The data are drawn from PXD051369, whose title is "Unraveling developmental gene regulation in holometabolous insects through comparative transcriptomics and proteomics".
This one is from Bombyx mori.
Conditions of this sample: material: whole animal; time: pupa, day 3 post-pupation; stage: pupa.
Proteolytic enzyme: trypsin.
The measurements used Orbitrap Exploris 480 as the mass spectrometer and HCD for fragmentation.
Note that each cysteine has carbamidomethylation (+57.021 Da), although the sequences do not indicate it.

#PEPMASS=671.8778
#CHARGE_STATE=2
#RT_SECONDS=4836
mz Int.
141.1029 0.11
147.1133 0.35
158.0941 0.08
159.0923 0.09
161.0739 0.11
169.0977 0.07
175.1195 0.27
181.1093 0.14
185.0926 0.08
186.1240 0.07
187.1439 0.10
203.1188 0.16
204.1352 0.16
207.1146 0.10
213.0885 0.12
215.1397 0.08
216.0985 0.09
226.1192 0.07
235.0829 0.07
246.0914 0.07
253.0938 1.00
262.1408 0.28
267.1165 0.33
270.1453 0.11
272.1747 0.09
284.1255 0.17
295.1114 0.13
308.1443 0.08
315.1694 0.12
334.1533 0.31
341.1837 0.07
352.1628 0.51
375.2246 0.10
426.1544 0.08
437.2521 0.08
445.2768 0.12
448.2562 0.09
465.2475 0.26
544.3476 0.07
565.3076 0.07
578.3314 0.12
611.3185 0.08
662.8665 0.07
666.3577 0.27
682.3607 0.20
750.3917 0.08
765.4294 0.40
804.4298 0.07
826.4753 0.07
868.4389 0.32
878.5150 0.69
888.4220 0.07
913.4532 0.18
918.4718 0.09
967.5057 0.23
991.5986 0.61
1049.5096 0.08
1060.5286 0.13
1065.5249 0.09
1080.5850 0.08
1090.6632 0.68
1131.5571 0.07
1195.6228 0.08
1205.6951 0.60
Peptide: HDVILVTLNYR (99%)
Calculated monoisotopic mass: 1341.7405 Da
Mass error: +0.4 ppm
Matched intensity: 53%
Bonds covered: 8 of 10
Observed mass: 1341.741 Da
Stretches of unproven order: L8-Y10
Assigned peaks:
- b2, 253.09
- y7, 878.52
- y9, 1090.66
- y8, 991.60
- y10, 1205.70
- b3, 352.16
- y6, 765.43
- b3-H2O, 334.15
- y1, 175.12
- y5, 666.36
- b4, 465.25
- b5, 578.33
- int TL-CO, 187.14
- a4, 437.25
- int TL, 215.14
- y1-NH3, 158.09
- y4, 565.31
- p-H2O++, 662.87
- b2-H2O, 235.08